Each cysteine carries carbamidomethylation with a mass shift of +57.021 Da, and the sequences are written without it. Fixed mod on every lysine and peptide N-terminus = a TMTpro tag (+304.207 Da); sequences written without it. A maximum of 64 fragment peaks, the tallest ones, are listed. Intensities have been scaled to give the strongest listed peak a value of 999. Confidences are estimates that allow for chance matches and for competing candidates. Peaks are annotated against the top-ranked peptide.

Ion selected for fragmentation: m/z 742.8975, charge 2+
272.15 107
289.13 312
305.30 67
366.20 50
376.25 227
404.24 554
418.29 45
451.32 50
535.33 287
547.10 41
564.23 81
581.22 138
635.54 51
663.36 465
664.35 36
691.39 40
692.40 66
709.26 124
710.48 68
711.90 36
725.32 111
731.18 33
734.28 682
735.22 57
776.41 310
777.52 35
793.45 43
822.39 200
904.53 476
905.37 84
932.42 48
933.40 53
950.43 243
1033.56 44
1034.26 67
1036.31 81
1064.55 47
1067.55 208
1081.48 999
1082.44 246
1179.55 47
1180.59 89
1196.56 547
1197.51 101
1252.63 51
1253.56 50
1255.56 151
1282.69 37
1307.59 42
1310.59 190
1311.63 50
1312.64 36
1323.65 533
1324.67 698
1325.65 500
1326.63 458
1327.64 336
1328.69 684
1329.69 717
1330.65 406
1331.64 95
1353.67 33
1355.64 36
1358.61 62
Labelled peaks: 289.13 = y2 +NR | 418.29 = y3 +E | 581.22 = y4 +Y | 709.26 = y5 +Q | 822.39 = y6 +L | 950.43 = y7 +Q | 1081.48 = y8 +M | 404.24 = b1 +V | 535.33 = b2 +M | 663.36 = b3 +Q | 776.41 = b4 +L | 904.53 = b5 +Q | 1067.55 = b6 +Y | 1196.56 = b7 +E | 1310.59 = b8 +N | 272.15 = y2-NH3 | 564.23 = y4-NH3 | 691.39 = y5-H2O | 692.40 = y5-NH3 | 932.42 = y7-H2O | 933.40 = y7-NH3 | 1064.55 = y8-NH3 | 1179.55 = b7-NH3 | 376.25 = a1 | 1282.69 = a8 | 734.28 = precursor-H2O(2+) | 664.35 = b3 M+1 | 777.52 = b4 M+1 | 905.37 = b5 M+1 | 1082.44 = y8 M+1 | 1197.51 = b7 M+1 | 1311.63 = b8 M+1
Rank 1: VMQLQYENR
Assignment confidence: 99%
Competing matches: none
Mods: only the fixed ones; Formula: C58[13C]7H106N16[15N]2O19S; Intensity explained: 55%; Bond coverage: 8 of 8; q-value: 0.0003; Organism: Rattus norvegicus; Observed mass: 1483.780 Da; Order taken from the database: none

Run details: Sampled organism(s): Rattus norvegicus. Proteome and phosphoproteome of rat supraoptic nucleus (neuronal cell bodies) and neurointermediate lobe (axonal terminals) were compared between control rats and rats water-deprived for 48 hours. Samples were TMTpro 16-plex labelled, pooled and fractionated by high pH reversed-phase chromatography before LC-MS/MS. Protease: trypsin. Precursors were fragmented using CID; instrument: Orbitrap Fusion Lumos. The fragment scans are low resolution (about ±0.5 m/z).